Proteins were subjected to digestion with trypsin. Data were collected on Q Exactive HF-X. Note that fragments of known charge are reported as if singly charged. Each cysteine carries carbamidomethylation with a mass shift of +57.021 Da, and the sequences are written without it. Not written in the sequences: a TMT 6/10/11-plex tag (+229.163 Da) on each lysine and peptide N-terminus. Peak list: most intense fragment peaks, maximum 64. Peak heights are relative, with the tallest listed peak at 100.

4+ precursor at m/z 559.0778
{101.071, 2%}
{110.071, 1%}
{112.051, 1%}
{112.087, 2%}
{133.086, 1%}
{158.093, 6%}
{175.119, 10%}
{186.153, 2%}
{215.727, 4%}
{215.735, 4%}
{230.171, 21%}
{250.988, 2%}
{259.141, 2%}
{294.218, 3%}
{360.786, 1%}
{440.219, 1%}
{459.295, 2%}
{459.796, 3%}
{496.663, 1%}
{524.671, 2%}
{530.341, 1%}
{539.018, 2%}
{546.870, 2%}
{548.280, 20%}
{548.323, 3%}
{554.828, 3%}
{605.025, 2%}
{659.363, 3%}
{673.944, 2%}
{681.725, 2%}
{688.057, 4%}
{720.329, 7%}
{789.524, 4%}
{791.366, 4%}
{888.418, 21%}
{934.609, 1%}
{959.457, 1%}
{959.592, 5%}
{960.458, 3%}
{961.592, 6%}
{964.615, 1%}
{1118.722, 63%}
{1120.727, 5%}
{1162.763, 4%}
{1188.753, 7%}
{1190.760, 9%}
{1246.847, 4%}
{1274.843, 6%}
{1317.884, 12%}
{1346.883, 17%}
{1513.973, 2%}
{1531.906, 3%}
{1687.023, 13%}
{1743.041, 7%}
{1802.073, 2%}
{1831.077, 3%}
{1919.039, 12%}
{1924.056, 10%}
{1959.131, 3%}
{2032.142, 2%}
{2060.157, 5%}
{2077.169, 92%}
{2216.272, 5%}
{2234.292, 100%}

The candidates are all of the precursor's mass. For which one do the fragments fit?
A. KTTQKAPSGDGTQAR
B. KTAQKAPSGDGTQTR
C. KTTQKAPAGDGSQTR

Answer: C, KTTQKAPAGDGSQTR.

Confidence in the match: confident, 99%
Peak annotations:
- y1 +R, 175.119
- y5, 548.280
- y7 +GD, 720.329
- y8 +A, 791.366
- y9 +P, 888.418
- y10 +A, 959.457
- b1 2+ +K, 294.218
- b3 +TT, 789.524
- b4 2+ +Q, 459.295
- b5 +K, 1274.843
- b8 +APA, 1513.973
- b11 +GDG, 1743.041
- y1-NH3, 158.093
- y2-NH3, 259.141
- a5, 1246.847
- imm Q, 101.071
- imm R-NH3, 112.087
- cleaved tag, 230.171